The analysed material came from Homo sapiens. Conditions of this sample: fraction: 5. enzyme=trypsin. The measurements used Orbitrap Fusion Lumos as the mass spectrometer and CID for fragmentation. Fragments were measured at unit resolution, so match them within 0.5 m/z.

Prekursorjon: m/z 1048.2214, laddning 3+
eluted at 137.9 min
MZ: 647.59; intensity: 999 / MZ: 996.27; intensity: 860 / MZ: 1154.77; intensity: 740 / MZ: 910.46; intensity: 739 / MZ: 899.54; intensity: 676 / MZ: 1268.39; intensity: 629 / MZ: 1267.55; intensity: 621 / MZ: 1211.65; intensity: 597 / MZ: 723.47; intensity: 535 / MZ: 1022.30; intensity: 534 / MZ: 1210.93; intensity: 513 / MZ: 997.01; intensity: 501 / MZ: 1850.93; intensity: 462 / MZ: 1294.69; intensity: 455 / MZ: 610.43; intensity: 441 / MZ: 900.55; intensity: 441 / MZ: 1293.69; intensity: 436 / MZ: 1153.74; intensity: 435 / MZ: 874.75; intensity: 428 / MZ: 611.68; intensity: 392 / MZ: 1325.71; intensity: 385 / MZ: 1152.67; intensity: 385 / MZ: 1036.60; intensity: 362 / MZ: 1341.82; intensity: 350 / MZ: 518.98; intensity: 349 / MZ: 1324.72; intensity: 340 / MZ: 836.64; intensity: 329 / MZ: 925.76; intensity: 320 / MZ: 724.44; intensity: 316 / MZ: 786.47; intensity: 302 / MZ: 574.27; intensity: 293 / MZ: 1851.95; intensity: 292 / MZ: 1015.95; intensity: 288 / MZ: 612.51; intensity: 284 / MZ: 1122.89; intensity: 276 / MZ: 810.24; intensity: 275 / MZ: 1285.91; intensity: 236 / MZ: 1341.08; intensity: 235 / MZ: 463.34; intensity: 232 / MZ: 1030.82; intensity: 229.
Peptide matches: {"[+229.1629]-DNDVLLHWAPVEEAGDSTQILFSK[+229.1629]": 0.99}
Mods: a TMT 6/10/11-plex tag on the N-terminus and a TMT 6/10/11-plex tag on K24; Precursor mass error: +1.1 ppm; Cleavages seen: 13 of 23; From protein: TBC1 domain family member 17 (TBC1D17, Q9HA65); Location: 41-64; Precursor neutral mass: 3141.642 Da
Peak identities:
* 647.59 = b9++
* 996.27 = b16++
* 910.46 = b14++
* 899.54 = b6
* 1267.55 = b21++ or y9
* 723.47 = y4
* 1210.93 = b20++
* 610.43 = y3
* 900.55 = b6 isotope
* 1293.69 = b9
* 874.75 = b13++
* 1152.67 = y8
* 1036.60 = b7
* 518.98 = b7++
* 1324.72 = y10
* 836.64 = y5
* 925.76 = y15++
* 724.44 = y4 isotope
* 786.47 = b5
* 574.27 = b3
* 1122.89 = y18++
* 810.24 = b12++
* 1341.08 = b22++
* 463.34 = y2
* 1030.82 = b17-H2O++ or b17-NH3++